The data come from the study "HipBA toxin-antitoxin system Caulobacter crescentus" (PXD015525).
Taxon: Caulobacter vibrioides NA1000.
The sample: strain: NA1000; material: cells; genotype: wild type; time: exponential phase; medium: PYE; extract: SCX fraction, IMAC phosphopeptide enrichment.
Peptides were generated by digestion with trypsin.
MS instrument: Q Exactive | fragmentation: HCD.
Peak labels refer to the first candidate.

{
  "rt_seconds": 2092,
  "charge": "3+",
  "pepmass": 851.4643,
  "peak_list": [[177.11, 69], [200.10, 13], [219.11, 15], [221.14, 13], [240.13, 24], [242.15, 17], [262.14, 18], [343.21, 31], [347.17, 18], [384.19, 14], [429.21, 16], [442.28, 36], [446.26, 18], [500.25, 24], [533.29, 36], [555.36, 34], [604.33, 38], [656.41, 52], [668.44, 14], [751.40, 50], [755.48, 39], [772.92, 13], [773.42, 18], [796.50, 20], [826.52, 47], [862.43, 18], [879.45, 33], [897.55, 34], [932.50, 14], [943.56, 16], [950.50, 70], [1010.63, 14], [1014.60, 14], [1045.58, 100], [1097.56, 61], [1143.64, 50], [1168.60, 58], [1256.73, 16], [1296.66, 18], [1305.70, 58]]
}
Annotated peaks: -
Call: no reliable match
Precursor neutral mass: 2551.371 Da